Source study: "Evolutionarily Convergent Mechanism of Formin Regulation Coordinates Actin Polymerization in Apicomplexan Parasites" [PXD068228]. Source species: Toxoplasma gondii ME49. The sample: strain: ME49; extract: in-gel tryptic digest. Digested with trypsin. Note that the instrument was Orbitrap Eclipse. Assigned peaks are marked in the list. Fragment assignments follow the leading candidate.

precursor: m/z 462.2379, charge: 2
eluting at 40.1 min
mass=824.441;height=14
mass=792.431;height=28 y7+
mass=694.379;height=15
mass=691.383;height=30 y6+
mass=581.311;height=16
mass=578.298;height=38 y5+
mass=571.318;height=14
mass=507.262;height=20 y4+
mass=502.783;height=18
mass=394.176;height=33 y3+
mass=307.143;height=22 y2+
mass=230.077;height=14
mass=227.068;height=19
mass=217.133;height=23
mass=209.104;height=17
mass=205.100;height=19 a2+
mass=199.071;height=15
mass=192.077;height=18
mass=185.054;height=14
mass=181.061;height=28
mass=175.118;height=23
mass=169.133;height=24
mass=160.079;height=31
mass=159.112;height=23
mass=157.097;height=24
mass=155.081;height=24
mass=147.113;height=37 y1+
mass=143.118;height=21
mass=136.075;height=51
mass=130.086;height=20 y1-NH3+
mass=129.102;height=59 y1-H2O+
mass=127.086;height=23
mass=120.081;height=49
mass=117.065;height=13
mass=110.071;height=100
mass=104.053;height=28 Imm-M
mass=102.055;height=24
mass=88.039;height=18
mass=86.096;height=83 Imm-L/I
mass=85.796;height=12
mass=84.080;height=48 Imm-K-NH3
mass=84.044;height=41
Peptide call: MTLALSC[Carbamidomethyl]K
How sure: 0.99
Modifications: carbamidomethylation on C7 | Chemical formula: C38H70N10O12S2 | Precursor mass error: -0.4 ppm | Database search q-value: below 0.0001 | Measured neutral mass: 922.461 Da | Order not shown by the fragments: none